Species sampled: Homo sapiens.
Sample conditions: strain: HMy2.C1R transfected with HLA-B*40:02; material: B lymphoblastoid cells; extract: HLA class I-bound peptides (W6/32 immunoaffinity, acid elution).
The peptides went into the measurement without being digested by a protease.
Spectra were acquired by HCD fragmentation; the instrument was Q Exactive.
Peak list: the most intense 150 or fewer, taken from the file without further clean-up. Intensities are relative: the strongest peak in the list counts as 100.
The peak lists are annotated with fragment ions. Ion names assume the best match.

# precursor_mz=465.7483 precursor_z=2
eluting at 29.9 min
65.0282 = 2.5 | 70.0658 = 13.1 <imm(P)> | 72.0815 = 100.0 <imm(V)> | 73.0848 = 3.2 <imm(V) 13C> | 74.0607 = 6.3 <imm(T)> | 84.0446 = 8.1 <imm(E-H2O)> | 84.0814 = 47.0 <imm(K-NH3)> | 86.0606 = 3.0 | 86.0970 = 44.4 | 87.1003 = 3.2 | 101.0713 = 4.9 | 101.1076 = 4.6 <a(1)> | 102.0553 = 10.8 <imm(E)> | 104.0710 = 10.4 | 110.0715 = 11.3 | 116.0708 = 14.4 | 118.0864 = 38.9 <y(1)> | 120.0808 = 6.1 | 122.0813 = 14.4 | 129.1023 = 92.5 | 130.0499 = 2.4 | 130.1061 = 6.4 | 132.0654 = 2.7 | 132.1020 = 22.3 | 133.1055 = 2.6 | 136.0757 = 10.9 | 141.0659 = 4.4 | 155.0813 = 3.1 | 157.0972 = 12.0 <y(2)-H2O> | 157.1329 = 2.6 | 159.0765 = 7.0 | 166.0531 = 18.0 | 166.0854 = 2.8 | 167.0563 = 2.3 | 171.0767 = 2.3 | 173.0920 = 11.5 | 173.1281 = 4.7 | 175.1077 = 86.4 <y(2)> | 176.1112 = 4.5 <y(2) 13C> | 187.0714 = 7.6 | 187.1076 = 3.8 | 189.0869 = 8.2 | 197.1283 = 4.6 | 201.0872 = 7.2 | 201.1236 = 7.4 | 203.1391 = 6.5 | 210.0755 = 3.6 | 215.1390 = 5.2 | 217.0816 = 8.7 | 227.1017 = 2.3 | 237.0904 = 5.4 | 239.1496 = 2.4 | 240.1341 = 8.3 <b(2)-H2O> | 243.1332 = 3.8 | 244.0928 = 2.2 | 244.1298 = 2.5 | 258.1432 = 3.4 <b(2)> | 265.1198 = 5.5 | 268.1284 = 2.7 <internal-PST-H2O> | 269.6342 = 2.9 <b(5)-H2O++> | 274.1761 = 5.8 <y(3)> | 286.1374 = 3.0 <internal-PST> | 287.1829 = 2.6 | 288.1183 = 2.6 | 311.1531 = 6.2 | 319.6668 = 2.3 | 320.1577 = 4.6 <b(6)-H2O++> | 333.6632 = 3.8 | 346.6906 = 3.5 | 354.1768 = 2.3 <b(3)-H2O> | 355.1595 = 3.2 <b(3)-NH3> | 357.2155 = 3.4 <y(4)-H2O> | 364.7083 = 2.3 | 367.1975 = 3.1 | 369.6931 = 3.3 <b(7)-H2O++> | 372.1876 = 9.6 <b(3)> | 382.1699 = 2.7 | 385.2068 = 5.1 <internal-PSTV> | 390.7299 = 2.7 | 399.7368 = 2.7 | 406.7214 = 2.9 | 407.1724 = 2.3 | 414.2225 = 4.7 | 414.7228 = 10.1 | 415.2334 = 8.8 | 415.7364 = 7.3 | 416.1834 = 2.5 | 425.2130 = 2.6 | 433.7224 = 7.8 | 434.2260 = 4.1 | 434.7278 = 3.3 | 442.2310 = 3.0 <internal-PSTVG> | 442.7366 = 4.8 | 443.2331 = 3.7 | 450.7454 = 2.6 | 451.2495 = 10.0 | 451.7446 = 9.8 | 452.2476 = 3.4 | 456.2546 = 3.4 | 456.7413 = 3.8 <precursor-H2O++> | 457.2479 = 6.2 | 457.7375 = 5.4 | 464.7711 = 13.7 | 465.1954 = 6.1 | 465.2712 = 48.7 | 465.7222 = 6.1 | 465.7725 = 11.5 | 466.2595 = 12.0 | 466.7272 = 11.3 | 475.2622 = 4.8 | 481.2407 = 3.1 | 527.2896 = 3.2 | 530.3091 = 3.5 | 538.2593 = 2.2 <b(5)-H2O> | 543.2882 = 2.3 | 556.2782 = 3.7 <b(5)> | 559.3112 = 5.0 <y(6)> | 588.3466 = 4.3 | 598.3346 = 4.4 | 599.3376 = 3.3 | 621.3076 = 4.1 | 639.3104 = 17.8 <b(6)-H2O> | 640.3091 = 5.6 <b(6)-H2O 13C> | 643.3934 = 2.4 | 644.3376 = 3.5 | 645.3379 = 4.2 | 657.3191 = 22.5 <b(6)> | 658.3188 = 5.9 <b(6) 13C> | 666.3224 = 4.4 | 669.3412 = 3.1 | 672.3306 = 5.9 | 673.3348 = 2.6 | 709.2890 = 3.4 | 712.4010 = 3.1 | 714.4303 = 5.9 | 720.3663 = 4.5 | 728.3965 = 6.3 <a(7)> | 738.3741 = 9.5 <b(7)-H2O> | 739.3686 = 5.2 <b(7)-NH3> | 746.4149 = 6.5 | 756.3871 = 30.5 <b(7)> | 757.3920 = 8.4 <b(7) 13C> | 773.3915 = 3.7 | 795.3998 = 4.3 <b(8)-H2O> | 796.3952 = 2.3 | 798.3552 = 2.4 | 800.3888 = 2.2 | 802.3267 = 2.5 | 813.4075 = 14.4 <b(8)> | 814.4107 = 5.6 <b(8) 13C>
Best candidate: KENPSTVGV (very strong, 99%)
Modified residues: none
Elemental formula: C39H67N11O15
Error: +0.3 ppm
Intensity explained: 42%
Backbone bonds with an ion: 6 of 8
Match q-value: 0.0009
Species: Homo sapiens
Neutral mass: 929.482 Da